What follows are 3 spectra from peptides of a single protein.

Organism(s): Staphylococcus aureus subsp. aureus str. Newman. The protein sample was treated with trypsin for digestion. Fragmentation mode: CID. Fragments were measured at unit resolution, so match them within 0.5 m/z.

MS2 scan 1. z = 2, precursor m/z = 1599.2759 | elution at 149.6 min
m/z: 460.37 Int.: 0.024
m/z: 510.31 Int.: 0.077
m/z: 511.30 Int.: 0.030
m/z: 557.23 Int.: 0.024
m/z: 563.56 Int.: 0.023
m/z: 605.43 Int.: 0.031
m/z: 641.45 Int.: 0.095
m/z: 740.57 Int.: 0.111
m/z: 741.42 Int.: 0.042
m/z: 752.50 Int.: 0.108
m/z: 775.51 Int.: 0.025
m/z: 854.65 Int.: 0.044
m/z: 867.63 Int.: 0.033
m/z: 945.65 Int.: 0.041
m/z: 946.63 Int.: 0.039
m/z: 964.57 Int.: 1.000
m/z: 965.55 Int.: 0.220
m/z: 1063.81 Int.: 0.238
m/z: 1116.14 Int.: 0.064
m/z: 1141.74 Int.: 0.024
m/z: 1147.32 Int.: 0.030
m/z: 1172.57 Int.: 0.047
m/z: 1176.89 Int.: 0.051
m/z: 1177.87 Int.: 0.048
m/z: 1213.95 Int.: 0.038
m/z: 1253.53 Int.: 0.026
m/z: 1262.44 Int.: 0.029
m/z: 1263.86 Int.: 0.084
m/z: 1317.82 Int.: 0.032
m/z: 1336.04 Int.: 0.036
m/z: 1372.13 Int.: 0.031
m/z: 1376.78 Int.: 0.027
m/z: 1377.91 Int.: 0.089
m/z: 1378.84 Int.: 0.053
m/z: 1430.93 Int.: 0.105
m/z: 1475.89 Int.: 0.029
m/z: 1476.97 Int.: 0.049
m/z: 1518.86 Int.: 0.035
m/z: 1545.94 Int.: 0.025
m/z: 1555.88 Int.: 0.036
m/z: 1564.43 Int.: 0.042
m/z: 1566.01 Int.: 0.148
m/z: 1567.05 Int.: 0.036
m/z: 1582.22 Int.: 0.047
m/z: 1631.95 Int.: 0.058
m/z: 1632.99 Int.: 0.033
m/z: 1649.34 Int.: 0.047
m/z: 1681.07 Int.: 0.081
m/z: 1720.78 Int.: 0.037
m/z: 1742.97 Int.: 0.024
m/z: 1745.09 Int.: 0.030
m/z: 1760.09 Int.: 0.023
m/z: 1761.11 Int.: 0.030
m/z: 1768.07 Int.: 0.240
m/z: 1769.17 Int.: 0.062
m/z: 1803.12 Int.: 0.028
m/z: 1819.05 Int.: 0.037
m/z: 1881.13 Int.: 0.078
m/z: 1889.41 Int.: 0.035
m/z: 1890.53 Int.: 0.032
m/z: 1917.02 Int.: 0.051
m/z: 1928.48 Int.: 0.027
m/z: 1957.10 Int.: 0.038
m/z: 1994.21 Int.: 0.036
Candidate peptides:
1. M[Oxidation]AQLGEEGVLC[Carbamidomethyl]LLSDSTNSLVPDFTLSER - 99%
Fragment matches: y5 at 605.43 | y6 at 752.50 | y7 at 867.63 | y8 at 964.57 | y9 at 1063.81 | y10 at 1176.89 | y11 at 1263.86 | y12 at 1377.91 | y14 at 1566.01 | y15 at 1681.07 | y16 at 1768.07 | y17 at 1881.13 | y18 at 1994.21 | b4 at 460.37 | b7 at 775.51 | b12 at 1317.82 | b13 at 1430.93 | b15 at 1632.99 | b17-18 at 1803.12 | b18-18 at 1917.02 | y8 13C at 965.55 | y10 13C at 1177.87 | y12 13C at 1378.84 | y14 13C at 1567.05 | y16 13C at 1769.17

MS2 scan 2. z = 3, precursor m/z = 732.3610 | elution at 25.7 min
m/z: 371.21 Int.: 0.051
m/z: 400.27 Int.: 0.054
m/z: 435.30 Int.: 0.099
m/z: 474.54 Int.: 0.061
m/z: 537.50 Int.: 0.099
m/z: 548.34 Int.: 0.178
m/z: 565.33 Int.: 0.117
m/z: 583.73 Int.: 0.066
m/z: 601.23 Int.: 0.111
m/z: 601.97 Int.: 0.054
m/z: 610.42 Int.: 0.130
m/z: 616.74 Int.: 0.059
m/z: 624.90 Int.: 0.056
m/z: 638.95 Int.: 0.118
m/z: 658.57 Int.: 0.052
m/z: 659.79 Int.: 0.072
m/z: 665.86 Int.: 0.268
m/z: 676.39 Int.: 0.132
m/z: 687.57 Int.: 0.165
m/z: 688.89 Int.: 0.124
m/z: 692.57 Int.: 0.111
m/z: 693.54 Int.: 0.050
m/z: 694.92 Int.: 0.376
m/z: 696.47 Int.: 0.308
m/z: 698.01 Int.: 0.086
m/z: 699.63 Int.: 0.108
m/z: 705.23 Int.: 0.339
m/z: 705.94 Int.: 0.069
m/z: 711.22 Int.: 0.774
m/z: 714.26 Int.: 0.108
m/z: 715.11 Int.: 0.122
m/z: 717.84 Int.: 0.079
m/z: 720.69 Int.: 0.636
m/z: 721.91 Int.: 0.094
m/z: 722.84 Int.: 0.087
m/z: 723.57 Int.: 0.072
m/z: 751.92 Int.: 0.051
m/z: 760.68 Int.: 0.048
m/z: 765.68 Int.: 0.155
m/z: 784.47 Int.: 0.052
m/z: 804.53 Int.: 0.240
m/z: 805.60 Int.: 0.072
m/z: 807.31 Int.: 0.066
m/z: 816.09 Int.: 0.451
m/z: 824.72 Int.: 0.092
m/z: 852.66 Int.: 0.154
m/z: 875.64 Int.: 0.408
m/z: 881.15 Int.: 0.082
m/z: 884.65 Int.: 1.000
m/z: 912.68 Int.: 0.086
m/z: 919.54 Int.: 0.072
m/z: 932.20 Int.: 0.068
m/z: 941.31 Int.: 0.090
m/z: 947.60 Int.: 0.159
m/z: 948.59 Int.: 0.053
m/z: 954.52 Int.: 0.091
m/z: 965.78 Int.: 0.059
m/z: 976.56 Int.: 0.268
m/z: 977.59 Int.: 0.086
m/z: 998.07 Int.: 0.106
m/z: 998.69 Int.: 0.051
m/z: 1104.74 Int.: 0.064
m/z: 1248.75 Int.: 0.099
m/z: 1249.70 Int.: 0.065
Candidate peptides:
1. ISNIHTSGHGSQGDQQLM[Oxidation]LR - 99%
Fragment matches: y3 at 435.30 | y4 at 548.34 | y5 at 676.39 | y6 at 804.53 | y7 at 919.54 | y8 at 976.56 | y9 at 1104.74 | y11 at 1248.75 | y11(2+) at 624.90 | y14(2+) at 765.68 | y15(2+) at 816.09 | y16(2+) at 884.65 | y17(2+) at 941.31 | y18(2+) at 998.07 | y18(3+) at 665.86 | y19(3+) at 694.92 | b5 at 565.33 | b9 at 947.60 | b9(2+) at 474.54 | b12(2+) at 610.42 | b13(2+) at 638.95 | b14(2+) at 696.47 | b15(2+) at 760.68 | b16(2+) at 824.72 | b17(2+) at 881.15 | b18(2+) at 954.52 | y16-18(2+) at 875.64 | b14-18(2+) at 687.57 | a4 at 400.27 | y6 13C at 805.60 | b9 13C at 948.59 | y8 13C at 977.59 | y11 13C at 1249.70

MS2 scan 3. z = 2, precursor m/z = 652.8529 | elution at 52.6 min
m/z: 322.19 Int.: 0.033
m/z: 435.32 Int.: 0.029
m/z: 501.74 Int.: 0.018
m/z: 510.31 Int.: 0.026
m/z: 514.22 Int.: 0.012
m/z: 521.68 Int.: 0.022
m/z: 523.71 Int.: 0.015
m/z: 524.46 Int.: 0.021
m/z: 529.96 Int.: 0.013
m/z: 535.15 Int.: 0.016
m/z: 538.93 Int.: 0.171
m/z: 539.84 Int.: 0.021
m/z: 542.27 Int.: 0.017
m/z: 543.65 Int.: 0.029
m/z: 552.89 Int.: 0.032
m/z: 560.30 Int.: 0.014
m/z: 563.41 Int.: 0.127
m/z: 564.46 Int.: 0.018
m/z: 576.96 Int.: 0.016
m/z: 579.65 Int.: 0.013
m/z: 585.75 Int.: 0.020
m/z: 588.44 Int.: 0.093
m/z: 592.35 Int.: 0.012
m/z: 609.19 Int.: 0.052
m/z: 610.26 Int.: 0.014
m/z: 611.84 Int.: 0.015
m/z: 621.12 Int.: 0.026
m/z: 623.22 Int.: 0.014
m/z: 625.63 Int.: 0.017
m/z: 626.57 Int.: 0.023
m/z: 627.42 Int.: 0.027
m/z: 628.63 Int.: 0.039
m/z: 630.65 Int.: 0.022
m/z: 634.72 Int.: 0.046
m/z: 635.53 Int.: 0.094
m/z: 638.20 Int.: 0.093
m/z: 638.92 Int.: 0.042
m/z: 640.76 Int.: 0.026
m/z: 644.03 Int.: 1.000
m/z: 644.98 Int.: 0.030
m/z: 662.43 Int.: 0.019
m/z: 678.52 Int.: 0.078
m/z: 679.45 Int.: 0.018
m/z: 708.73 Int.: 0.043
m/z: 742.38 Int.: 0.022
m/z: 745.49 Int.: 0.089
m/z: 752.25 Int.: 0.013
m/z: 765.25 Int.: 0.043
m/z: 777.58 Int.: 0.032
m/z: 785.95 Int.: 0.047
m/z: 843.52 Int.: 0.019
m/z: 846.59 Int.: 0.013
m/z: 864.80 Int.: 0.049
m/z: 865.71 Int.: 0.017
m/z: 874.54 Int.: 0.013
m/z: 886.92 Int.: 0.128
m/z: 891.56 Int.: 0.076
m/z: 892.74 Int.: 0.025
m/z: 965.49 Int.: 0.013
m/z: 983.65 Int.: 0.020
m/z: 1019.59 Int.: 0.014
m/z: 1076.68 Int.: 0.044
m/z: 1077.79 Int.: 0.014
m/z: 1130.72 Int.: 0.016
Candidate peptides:
1. EVGQNVDKIFR - 99%
Fragment matches: y2 at 322.19 | y3 at 435.32 | y4 at 563.41 | y5 at 678.52 | y6 at 777.58 | y7 at 891.56 | y9 at 1076.68 | y9(2+) at 538.93 | y10(2+) at 588.44 | b6 at 627.42 | b7 at 742.38 | b9 at 983.65 | precursor-18(2+) at 644.03 | y4 13C at 564.46 | y5 13C at 679.45 | y7 13C at 892.74 | y9 13C at 1077.79

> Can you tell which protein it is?
Ribonuclease J 1 (rnj1, Q99V09).

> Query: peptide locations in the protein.
MAQLGEEGVLCLLSDSTNSLVPDFTLSER (181-209), EVGQNVDKIFR (210-220), ISNIHTSGHGSQGDQQLMLR (360-379).

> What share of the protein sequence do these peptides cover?
The peptides cover 60 of the 565 residues, i.e. 11%.